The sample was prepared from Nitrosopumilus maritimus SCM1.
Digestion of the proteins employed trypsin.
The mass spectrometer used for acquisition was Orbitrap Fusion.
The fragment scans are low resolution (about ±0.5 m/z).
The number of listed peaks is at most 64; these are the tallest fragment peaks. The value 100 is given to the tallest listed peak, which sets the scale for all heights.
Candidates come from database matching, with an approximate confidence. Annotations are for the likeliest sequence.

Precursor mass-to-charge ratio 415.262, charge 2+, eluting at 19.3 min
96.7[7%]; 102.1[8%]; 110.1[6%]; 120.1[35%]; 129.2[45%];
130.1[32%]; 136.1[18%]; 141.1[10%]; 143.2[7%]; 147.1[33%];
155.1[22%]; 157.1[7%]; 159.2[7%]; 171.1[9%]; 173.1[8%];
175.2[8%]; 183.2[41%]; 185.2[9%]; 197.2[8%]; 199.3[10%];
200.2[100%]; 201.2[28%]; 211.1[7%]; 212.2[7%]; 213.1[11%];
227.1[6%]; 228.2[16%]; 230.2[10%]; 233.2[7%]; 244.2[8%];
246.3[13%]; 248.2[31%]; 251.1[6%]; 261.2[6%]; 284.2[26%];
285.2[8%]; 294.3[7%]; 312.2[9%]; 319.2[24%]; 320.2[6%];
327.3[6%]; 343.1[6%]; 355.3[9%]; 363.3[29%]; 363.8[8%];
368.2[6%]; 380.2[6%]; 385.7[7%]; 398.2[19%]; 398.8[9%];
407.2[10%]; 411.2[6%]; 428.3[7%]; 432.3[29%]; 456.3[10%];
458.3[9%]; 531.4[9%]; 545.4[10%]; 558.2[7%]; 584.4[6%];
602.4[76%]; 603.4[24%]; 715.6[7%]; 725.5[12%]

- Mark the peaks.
    147.1 y1
  248.2 y2
  319.2 y3
  432.3 y4
  545.4 y5
  602.4 y6
  715.6 y7
  228.2 b2
  285.2 b3
  398.2 b4
  129.2 y1-H2O
  230.2 y2-H2O
  584.4 y6-H2O
  211.1 b2-NH3
  380.2 b4-H2O
  200.2 a2
  603.4 y6 iso1

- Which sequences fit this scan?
  1) NLGILATK | 0.99

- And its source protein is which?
  Glycosyltransferase (Nmar_0047, A9A538), residues 355 to 362.